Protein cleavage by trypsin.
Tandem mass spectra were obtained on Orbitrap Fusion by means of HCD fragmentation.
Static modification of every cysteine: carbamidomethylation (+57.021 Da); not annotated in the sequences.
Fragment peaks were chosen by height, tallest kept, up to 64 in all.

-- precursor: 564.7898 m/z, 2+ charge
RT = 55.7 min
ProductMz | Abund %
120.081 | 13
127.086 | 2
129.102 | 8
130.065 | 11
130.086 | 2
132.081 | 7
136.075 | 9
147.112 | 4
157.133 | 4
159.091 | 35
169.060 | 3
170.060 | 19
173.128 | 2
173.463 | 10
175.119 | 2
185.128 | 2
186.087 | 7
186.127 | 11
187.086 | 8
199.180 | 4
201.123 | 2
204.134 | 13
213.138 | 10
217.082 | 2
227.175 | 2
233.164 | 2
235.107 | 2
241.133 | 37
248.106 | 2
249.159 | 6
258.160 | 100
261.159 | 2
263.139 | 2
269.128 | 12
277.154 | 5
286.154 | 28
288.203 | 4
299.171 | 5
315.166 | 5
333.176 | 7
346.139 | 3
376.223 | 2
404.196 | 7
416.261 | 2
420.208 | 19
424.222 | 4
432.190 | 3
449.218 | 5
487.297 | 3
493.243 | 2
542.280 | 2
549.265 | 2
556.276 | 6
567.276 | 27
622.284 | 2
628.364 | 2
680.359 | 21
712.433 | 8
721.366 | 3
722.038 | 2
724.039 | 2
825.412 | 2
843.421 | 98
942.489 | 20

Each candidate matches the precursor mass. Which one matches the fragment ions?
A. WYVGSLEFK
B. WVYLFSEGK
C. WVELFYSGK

B, WVYLFSEGK. Matched b and y ion counts: 4 for A, 10 for B and 5 for C.

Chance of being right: 99%
Peak identities:
- 120.08: Imm-F
- 129.10: y1-H2O
- 130.09: y1-NH3
- 136.08: Imm-Y
- 147.11: y1
- 159.09: Imm-W
- 204.13: y2
- 217.08: SE internal
- 233.16: LF-CO internal
- 235.11: FS internal
- 249.16: YL-CO internal
- 258.16: a2
- 261.16: LF internal
- 263.14: VY internal
- 277.15: YL internal
- 286.15: b2
- 315.17: y3-H2O
- 333.18: y3
- 376.22: VYL internal
- 420.21: y4
- 424.22: YLF internal
- 449.22: b3
- 549.27: y5-H2O
- 556.28: parent-NH3++
- 567.28: y5
- 680.36: y6
- 825.41: y7-H2O
- 843.42: y7
- 942.49: y8